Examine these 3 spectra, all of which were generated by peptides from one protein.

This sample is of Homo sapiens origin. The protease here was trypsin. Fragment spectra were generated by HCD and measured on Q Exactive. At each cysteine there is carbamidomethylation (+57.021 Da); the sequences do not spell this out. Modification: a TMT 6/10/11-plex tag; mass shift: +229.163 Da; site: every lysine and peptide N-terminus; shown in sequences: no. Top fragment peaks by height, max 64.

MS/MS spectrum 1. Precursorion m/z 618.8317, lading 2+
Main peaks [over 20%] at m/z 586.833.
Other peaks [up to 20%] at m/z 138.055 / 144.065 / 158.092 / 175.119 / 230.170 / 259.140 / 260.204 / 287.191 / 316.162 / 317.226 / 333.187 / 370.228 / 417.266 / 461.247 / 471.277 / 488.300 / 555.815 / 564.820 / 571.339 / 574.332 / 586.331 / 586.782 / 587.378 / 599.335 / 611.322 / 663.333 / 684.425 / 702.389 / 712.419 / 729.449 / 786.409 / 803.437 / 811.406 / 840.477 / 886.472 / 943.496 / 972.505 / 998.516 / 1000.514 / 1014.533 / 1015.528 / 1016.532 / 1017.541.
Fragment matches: 158.092 y1-NH3, 175.119 y1, 230.170 cleaved tag, 259.140 y2-NH3, 287.191 b1, 316.162 y3-NH3, 333.187 y3, 370.228 b2-CH4SO, 461.247 y4, 471.277 b3-CH4SO, 574.332 y5, 586.833 p-CH4SO 2+, 599.335 b4-CH4SO, 663.333 b4, 702.389 y6, 712.419 b5-CH4SO, 786.409 y7-NH3, 803.437 y7, 840.477 b6-CH4SO, 886.472 b6-H2O
Putative peptide: GM[+15.9949]TQLQGTR, 99%

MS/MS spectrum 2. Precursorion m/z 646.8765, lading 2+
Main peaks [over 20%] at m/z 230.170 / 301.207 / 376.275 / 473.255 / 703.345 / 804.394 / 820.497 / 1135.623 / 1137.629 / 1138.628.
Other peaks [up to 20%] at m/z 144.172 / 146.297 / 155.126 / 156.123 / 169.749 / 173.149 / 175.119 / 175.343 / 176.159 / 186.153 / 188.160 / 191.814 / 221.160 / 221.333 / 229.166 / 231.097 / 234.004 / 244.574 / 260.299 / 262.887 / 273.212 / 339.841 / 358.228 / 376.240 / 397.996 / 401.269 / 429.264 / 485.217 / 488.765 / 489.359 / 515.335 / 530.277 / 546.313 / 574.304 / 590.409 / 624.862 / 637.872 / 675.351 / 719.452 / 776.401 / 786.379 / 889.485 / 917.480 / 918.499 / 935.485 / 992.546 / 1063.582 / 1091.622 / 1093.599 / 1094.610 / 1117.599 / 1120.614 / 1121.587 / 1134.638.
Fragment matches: 230.170 cleaved tag, 231.097 internal TE, 273.212 a1, 301.207 b1, 358.228 b2, 376.275 y1, 473.255 b3, 489.359 y2, 574.304 b4, 590.409 y3, 637.872 p-H2O 2+, 675.351 a5, 703.345 b5, 719.452 y4, 776.401 a6, 786.379 b6-H2O, 804.394 b6, 820.497 y5, 889.485 a7, 917.480 b7, 918.499 y6-NH3, 992.546 y7
Putative peptide: AGDTETLK, 99%

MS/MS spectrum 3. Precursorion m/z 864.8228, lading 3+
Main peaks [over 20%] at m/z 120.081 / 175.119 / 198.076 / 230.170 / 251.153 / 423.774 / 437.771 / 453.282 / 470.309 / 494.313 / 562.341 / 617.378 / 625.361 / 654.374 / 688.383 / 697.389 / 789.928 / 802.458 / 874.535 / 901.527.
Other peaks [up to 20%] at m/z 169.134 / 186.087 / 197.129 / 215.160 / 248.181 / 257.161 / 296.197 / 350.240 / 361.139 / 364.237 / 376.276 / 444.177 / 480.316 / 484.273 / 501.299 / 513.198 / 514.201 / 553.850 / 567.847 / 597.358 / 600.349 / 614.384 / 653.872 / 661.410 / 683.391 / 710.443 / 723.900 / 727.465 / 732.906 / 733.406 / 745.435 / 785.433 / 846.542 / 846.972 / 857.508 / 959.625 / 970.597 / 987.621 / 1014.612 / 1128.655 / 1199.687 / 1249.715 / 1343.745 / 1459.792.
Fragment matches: 120.081 Imm-F, 169.134 internal PV-CO, 175.119 y1, 186.087 internal AN, 197.129 internal PV, 230.170 cleaved tag, 251.153 b2 2+, 257.161 y2-NH3, 296.197 internal PVV, 364.237 b4 2+, 437.771 b5 2+, 453.282 y4-NH3, 470.309 y4, 484.273 b2-NH3, 494.313 b6 2+, 501.299 b2, 567.847 b7 2+, 597.358 b3-NH3, 600.349 y11 2+, 614.384 b3, 617.378 y5, 625.361 b8 2+, 653.872 b9 2+, 654.374 b9 2+ isotope, 688.383 b10-H2O 2+, 697.389 b10 2+, 710.443 b4-NH3, 723.900 b11-H2O 2+, 727.465 b4, 732.906 b11 2+, 733.406 b11 2+ isotope, 745.435 y6, 785.433 y7-NH3, 789.928 b12 2+, 802.458 y7, 846.542 a5, 857.508 b5-NH3, 874.535 b5, 901.527 y8, 959.625 a6, 970.597 b6-NH3, 987.621 b6, 1014.612 y9, 1128.655 y10, 1199.687 y11, 1249.715 b8, 1343.745 y13
Putative peptide: RDILFLFDGSANLVGQFPVVR, 99%

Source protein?
Collagen alpha-3(VI) chain (COL6A3, P12111).